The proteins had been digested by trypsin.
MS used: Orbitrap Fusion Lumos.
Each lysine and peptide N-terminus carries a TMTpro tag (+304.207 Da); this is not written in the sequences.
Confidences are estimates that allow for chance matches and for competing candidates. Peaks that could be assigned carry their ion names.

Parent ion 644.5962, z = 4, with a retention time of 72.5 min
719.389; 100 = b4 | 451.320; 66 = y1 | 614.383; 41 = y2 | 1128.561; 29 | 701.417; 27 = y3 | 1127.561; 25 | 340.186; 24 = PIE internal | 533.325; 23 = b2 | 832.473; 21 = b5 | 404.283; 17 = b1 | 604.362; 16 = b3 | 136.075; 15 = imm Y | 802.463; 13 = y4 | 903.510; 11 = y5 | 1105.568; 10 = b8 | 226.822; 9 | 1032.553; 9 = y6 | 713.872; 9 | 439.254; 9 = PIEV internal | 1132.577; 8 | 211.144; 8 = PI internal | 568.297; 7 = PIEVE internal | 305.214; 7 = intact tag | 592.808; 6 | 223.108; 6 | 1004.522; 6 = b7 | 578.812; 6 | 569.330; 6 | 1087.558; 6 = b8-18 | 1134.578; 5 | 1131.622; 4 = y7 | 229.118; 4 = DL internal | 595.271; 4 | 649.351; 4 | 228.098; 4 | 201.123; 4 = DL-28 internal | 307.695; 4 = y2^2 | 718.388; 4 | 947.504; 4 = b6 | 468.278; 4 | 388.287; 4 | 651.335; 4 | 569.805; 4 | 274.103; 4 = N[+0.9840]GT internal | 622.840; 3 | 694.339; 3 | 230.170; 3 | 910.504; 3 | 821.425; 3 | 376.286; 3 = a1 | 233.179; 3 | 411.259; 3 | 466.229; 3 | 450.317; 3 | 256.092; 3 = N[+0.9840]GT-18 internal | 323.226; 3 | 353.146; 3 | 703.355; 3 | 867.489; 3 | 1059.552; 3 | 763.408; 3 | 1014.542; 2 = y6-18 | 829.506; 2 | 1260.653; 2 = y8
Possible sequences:
  VEADLN[+0.9840]GTPIEVETTSYK	99%
Modifications: deamidation on N6
Mass error: -0.2 ppm
Matched intensity: 72%
Cleavages seen: 16 of 17
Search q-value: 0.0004
From protein: Major outer membrane protein (Bd0427, Q6MQN4)
Protein positions: 216-233
Organism: Bdellovibrio bacteriovorus